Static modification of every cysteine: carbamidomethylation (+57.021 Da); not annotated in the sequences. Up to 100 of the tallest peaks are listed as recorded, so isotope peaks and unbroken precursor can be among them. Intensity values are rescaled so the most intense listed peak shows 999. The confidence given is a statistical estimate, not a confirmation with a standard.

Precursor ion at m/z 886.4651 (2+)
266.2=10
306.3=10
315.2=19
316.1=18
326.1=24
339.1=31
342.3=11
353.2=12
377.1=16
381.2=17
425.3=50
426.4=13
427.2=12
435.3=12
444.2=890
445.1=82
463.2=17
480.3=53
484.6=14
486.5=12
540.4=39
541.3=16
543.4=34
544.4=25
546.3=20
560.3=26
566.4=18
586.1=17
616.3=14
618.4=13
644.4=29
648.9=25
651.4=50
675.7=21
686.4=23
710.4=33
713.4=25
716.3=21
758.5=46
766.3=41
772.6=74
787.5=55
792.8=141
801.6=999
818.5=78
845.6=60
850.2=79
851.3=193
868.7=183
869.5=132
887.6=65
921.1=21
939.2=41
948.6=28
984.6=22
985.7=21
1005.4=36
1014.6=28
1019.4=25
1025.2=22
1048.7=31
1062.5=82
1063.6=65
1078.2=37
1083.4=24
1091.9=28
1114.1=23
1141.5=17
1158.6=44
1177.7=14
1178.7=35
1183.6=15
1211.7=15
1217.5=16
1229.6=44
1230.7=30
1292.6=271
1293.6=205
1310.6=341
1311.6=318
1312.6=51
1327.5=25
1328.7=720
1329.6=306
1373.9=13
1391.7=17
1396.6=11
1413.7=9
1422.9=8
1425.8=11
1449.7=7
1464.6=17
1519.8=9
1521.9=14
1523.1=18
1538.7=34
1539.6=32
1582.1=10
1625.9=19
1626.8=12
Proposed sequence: GLPLVDDGGW(+3.99)NTVPISK
Assignment confidence: highly likely, 90%
Other contenders: none
Chemical formula: C79H126N20O26
Monoisotopic mass: 1770.9152 Da
Error: +0.2 ppm
Matched intensity: 67%
Backbone bonds with an ion: 9 of 16
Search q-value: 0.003
Neutral mass: 1770.916 Da
Order not fixed by the main ion series: G1-L2, P3-V5, P14-I15, S16-K17
Peak assignments: [(444.2, "y4+"), (445.1, "y4+ isotope"), (480.3, "b5+"), (543.4, "y5+"), (644.4, "y6+"), (710.4, "b7+"), (758.5, "y7+"), (792.8, "y15-H2O++ or y15-NH3++"), (801.6, "y15++"), (948.6, "y8+"), (1014.6, "b10+"), (1062.5, "y10+"), (1063.6, "y10+ isotope"), (1229.6, "b12+"), (1230.7, "b12+ isotope"), (1292.6, "y12+"), (1293.6, "y12+ isotope"), (1310.6, "b13-H2O+"), (1311.6, "b13-H2O+ isotope"), (1328.7, "b13+"), (1329.6, "b13+ isotope"), (1538.7, "b15+"), (1539.6, "b15+ isotope")]

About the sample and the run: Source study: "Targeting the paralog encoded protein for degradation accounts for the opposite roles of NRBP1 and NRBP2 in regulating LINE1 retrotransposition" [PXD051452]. The sample derives from Homo sapiens. Recorded for this sample: strain: MCF-7; material: cells; extract: immunoprecipitate, in-gel trypsin digest. Digestion enzyme: trypsin. Expect fragment mass errors of up to 0.5 m/z.